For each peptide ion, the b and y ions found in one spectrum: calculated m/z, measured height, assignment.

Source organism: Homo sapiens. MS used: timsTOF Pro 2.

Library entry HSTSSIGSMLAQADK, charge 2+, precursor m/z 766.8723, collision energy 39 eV
> {461.24, 32.2%} = y4
> {613.29, 100.0%} = b6
> {670.32, 61.5%} = b7
> {757.35, 19.6%} = b8
> {920.45, 95.1%} = y9
> {1001.47, 50.3%} = b10
> {1033.53, 31.5%} = y10
> {1120.57, 68.6%} = y11
> {1207.60, 75.5%} = y12
> {1308.65, 38.5%} = y13
> {1395.68, 45.5%} = y14

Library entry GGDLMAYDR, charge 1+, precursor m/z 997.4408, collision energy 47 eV
> {343.16, 73.4%} = b4
> {474.20, 100.0%} = b5
> {545.24, 83.3%} = b6
> {655.29, 74.0%} = y5
> {768.37, 78.0%} = y6
> {883.40, 28.3%} = y7

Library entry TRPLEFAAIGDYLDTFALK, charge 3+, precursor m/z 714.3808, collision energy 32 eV
> {372.71, 99.0%} = b6++
> {408.22, 97.1%} = b7++
> {579.35, 84.5%} = y5
> {694.38, 95.2%} = y6
> {807.46, 100.0%} = y7
> {815.44, 68.0%} = b7
> {886.48, 68.0%} = b8
> {970.52, 47.6%} = y8
> {999.56, 49.5%} = b9
> {1142.57, 49.5%} = y10
> {1171.61, 42.7%} = b11
> {1255.66, 39.8%} = y11
> {1397.73, 8.7%} = y13

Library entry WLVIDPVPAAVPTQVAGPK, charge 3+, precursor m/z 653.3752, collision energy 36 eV
> {300.17, 23.0%} = b2
> {301.19, 32.6%} = y3
> {372.22, 16.3%} = y4
> {399.23, 18.1%} = y8++
> {399.24, 9.5%} = b3
> {512.32, 13.0%} = b4
> {599.35, 14.4%} = y6
> {627.35, 21.2%} = b5
> {700.40, 47.7%} = y7
> {724.40, 16.3%} = b6
> {780.44, 16.3%} = y16++
> {797.45, 100.0%} = y8
> {823.47, 55.6%} = b7
> {896.52, 35.1%} = y9
> {967.56, 7.2%} = y10
> {991.56, 16.3%} = b9
> {1038.59, 28.1%} = y11
> {1135.65, 20.0%} = y12

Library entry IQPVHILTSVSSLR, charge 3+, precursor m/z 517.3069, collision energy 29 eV
> {375.24, 29.7%} = y3
> {401.25, 33.5%} = b7++
> {462.27, 29.1%} = y4
> {556.82, 100.0%} = y10++
> {561.34, 46.1%} = y5
> {575.33, 66.5%} = b5
> {648.37, 59.9%} = y6
> {654.89, 39.6%} = y12++
> {688.40, 64.3%} = b13++
> {688.41, 31.9%} = b6
> {749.42, 90.7%} = y7
> {862.50, 82.4%} = y8
> {975.58, 58.8%} = y9
> {1112.64, 31.3%} = y10

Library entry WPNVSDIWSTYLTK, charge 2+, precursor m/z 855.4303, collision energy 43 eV
> {284.14, 40.8%} = b2
> {361.24, 58.5%} = y3
> {398.18, 51.2%} = b3
> {497.25, 21.9%} = b4
> {524.31, 36.0%} = y4
> {584.28, 51.2%} = b5
> {625.36, 100.0%} = y5
> {699.31, 57.3%} = b6
> {712.39, 62.8%} = y6
> {812.39, 55.5%} = b7
> {898.47, 17.7%} = y7
> {998.47, 61.0%} = b8
> {1011.55, 37.8%} = y8
> {1126.58, 43.3%} = y9
> {1213.61, 31.1%} = y10
> {1312.68, 45.1%} = y11
> {1426.72, 31.1%} = y12

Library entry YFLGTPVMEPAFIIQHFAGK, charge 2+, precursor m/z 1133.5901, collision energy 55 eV
> {311.14, 56.4%} = b2
> {422.24, 100.0%} = y4
> {481.24, 94.3%} = b4
> {582.29, 94.3%} = b5
> {687.36, 68.6%} = y6
> {1135.55, 41.9%} = b10
> {1228.68, 54.8%} = y11
> {1488.77, 37.9%} = y13
> {1587.84, 56.4%} = y14